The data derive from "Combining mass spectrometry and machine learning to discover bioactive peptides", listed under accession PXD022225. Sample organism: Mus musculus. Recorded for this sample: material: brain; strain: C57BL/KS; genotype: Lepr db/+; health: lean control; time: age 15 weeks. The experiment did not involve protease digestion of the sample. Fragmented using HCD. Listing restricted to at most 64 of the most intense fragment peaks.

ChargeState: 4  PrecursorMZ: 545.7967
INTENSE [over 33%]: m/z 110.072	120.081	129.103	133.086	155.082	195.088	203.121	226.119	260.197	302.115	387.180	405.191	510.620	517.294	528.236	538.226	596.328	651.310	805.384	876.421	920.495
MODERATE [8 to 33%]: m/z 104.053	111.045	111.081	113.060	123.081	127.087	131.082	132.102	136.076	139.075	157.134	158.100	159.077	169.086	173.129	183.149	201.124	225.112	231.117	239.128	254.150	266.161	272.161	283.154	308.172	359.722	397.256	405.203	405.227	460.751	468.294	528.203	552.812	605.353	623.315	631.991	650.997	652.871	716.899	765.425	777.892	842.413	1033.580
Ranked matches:
#1 GHLDDLPGALSALSDLHAHKL (99%)
Intensity explained: 58%
Cleavages seen: 17 of 20
What each peak is: 110.072 Imm-H; 127.087 int(PG-CO); 131.082 int(SA-CO); 132.102 y1; 155.082 int(PG); 159.077 int(SA); 173.129 int(LS-CO); 195.088 b2; 201.124 int(LS); 226.119 int(PGA); 254.150 int(ALS-H2O); 260.197 y2; 266.161 int(HK); 272.161 int(ALS); 308.172 b3; 359.722 y6^2; 397.256 y3; 405.191 b4-H2O; 460.751 y8^2; 468.294 y4; 510.620 y15^3; 517.294 y9^2; 538.226 b5; 552.812 y10^2; 596.328 y11^2; 605.353 y5; 623.315 a6; 651.310 b6; 652.871 y12^2; 716.899 y14^2; 765.425 y15^2; 805.384 b8; 876.421 b9; 920.495 y8; 1033.580 y9